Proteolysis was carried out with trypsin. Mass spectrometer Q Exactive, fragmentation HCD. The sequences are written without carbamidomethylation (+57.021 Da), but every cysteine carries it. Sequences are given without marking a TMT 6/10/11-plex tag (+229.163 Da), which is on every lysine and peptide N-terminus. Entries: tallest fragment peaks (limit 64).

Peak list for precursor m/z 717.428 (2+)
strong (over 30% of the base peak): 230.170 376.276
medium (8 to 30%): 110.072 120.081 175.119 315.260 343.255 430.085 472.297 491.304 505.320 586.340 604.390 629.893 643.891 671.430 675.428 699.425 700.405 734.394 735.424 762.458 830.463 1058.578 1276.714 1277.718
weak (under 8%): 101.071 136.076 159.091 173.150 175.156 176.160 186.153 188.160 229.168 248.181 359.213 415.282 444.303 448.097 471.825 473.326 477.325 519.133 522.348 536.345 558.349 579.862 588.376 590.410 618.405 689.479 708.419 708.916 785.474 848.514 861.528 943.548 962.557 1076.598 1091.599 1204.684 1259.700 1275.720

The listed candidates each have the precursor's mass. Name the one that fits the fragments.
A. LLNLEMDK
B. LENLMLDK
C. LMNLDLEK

Answer: B (LENLMLDK). b and y ions matched in the spectrum: 6 for A, 14 for B and 6 for C.

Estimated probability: 0.99
Peaks accounted for:
376.276	y1
491.304	y2
604.390	y3
735.424	y4
848.514	y5
962.557	y6
1091.599	y7
343.255	b1
472.297	b2
586.340	b3
699.425	b4
830.463	b5
943.548	b6
1058.578	b7
359.213	y4-H2O^2
315.260	a1
444.303	a2
558.349	a3
671.430	a4
708.419	parent-H2O^2
708.916	parent-NH3^2
230.170	whole tag
Likely also present: LKELESQVSGLEK (3+, m/z 716.43): y2 505.320, y3 618.405, y4 675.428, y5 762.458, y6 861.528